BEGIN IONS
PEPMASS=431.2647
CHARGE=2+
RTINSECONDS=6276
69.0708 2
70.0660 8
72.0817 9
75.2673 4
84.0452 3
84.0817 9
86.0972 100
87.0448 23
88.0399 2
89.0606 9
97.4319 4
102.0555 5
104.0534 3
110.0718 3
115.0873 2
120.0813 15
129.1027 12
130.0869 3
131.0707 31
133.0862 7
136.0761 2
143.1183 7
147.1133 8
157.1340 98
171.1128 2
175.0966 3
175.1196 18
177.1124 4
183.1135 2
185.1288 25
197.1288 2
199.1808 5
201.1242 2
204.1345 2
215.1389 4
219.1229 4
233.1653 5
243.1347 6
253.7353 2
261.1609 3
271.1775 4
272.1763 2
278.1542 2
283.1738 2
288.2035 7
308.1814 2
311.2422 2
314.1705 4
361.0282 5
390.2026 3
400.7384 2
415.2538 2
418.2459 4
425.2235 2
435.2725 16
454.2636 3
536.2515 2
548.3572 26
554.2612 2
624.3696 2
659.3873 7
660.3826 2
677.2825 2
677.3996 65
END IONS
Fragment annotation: {"84.05": "immonium E-18", "86.10": "immonium L/I", "102.06": "immonium E", "120.08": "immonium F", "157.13": "a2", "175.12": "y1", "185.13": "b2", "215.14": "int. IE-28", "233.17": "int. LF-28", "243.13": "int. IE", "261.16": "int. LF", "271.18": "y2-17", "288.20": "y2", "314.17": "b3", "390.20": "int. ELF", "418.25": "y3-17", "435.27": "y3", "548.36": "y4", "659.39": "y5-18", "677.40": "y5"}
Candidate peptides:
  AIELFIR | confident
Calculated monoisotopic mass: 860.5120 Da | Error: +3.3 ppm | Matched intensity: 67% | Backbone bonds with an ion: 5 of 6 | From protein: Conserved oligomeric Golgi complex subunit 5 (Cog5, Q8C0L8) | Organism: Mus musculus | Residues the ladder does not order: A1-I2

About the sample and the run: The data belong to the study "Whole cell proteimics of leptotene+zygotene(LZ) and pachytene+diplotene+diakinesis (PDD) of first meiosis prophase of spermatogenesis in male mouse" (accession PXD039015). Material from Mus musculus was analysed. The protease used was trypsin. Fragmentation by HCD; spectra measured on Q Exactive Plus.